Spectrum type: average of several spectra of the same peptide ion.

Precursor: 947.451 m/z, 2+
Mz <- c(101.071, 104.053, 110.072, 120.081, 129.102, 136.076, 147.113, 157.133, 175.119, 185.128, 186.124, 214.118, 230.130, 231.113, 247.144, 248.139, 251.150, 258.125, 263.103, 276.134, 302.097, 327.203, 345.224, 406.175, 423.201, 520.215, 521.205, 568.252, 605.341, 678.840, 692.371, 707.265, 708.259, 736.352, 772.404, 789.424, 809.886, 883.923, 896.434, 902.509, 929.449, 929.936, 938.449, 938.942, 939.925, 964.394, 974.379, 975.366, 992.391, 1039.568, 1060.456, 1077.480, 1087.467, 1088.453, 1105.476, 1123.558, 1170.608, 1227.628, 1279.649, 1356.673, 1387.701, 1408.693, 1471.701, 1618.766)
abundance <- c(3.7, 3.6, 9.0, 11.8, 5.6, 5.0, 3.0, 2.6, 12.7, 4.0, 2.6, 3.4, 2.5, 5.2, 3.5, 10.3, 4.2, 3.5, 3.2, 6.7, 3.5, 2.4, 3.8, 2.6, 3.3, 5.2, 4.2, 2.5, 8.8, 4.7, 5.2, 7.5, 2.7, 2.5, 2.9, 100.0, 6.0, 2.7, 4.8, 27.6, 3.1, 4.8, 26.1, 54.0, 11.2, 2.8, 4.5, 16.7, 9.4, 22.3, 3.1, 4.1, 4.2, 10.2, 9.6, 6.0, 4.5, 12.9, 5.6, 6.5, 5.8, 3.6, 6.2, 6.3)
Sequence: QFFDEGMHLPSPYGIR 99%
Molecular formula: C87H124N22O24S; Theoretical neutral mass: 1892.8880 Da
Assigned peaks: 101.071 [a(1)]; 104.053 [M immonium]; 110.072 [H immonium]; 120.081 [F immonium]; 136.076 [Y immonium]; 175.119 [y(1)]; 248.139 [a(2)]; 251.150 [int. HL]; 258.125 [b(2)-H2O]; 263.103 [int. FD]; 276.134 [b(2)]; 302.097 [int. DEG]; 345.224 [y(3)]; 406.175 [b(3)-NH3]; 423.201 [b(3)]; 520.215 [b(4)-H2O]; 521.205 [b(4)-NH3]; 605.341 [y(5)]; 678.840 [y(12)²⁺]; 692.371 [y(6)]; 707.265 [b(6)-NH3]; 708.259 [b(6)-NH3 isotope]; 736.352 [y(13)²⁺]; 772.404 [y(7)-NH3]; 789.424 [y(7)]; 809.886 [y(14)²⁺]; 902.509 [y(8)]; 938.449 [precursor-H2O²⁺]; 938.942 [precursor-NH3²⁺]; 964.394 [a(8)]; 974.379 [b(8)-H2O]; 975.366 [b(8)-NH3]; 992.391 [b(8)]; 1039.568 [y(9)]; 1077.480 [a(9)]; 1087.467 [b(9)-H2O]; 1088.453 [b(9)-NH3]; 1105.476 [b(9)]; 1170.608 [y(10)]; 1227.628 [y(11)]; 1356.673 [y(12)]; 1471.701 [y(13)]; 1618.766 [y(14)]

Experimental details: Organism(s): Escherichia coli. Precursors were fragmented using HCD.